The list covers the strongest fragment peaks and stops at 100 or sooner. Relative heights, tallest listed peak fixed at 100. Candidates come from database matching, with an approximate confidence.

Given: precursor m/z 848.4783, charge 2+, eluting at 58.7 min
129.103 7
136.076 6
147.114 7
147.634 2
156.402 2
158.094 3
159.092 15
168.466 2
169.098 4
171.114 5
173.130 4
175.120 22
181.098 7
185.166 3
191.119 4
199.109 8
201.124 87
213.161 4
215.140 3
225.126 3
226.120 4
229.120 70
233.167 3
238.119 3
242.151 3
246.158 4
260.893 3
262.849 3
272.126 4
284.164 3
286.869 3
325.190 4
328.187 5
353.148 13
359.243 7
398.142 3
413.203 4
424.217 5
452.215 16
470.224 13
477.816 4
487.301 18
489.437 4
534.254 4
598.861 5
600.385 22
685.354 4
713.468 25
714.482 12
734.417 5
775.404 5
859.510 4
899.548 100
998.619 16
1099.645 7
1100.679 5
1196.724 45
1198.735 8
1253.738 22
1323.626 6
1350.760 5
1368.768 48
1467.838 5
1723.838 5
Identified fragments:
  158.094 y1-NH3+
  159.092 W immonium
  171.114 int(PT-CO)
  175.120 y1+
  181.098 int(PT-H2O)
  185.166 int(IV-CO)
  199.109 int(PT)
  201.124 a2+
  213.161 int(IV)
  229.120 b2+
  242.151 int(LQ)
  246.158 y2+
  272.126 int(VDG)
  328.187 b3+
  359.243 y3+
  487.301 y4+
  598.861 y10++
  600.385 y5+
  713.468 y6+
  734.417 y13++
  899.548 y7+
  998.619 y8+
  1196.724 y10+
  1253.738 y11+
  1350.760 y12-H2O+
  1368.768 y12+
  1467.838 y13+
Proposed peptide: DIVDGPTVWLLQLAR
Conf.: very strong, 99%
Competing matches: none
Chemical formula: C78H126N20O22
Theoretical neutral mass: 1694.9356 Da
Mass error: +3.8 ppm
Cleavages seen: 12 of 14
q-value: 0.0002
Species: Homo sapiens
Precursor neutral mass: 1694.942 Da
Order taken from the database: D1-I2, P6-T7

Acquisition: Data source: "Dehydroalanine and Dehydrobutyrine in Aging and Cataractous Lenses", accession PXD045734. The sample comes from Homo sapiens. The sample: material: lens fiber cells; extract: urea-insoluble fraction; lens region: inner nucleus. Enzyme used for proteolysis: trypsin. Recorded with HCD fragmentation (instrument: Q Exactive).